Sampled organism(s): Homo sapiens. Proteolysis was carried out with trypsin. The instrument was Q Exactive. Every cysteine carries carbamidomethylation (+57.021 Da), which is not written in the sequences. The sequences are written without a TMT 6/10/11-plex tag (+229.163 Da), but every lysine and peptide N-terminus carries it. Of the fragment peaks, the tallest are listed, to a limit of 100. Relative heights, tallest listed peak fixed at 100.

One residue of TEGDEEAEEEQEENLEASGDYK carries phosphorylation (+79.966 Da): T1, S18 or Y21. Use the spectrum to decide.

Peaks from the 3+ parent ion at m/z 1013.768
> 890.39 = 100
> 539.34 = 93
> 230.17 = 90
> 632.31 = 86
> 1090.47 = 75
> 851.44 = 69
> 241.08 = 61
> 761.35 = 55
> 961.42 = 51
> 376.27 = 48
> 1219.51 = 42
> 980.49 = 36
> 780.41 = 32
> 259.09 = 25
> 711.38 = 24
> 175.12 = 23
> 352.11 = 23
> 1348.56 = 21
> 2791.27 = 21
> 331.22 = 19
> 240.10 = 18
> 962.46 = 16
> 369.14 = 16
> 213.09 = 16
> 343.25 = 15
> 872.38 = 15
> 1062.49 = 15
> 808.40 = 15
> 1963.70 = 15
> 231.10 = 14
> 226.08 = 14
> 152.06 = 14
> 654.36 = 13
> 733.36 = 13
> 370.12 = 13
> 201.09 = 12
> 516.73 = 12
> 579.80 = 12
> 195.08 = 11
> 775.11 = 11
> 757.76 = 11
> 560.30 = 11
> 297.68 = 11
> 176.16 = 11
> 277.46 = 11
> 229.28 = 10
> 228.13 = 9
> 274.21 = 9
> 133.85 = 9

Compatible with y2 at 539.34, y3 at 654.36 and y4 at 711.38: S18. Not compatible: Y21. Agreement with b4 at 632.31, b6 at 890.39 and b8 at 1090.47 is found for S18 but not for T1. The modification is on S18: TEGDEEAEEEQEENLEAS[Phospho]GDYK.

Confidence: 0.99
Ion assignments: 201.09 = int(EA) | 228.13 = int(NL) | 230.17 = cleaved tag | 231.10 = int(EE-CO) | 241.08 = int(EE-H2O) | 259.09 = int(EE) | 331.22 = b1 | 376.27 = y1 | 539.34 = y2 | 632.31 = b4 | 654.36 = y3 | 711.38 = y4 | 733.36 = y11-H3PO4++ | 761.35 = b5 | 780.41 = y5-H3PO4 | 851.44 = y6-H3PO4 | 872.38 = b6-H2O | 890.39 = b6 | 961.42 = b7 | 980.49 = y7-H3PO4 | 1090.47 = b8 | 1219.51 = b9 | 1348.56 = b10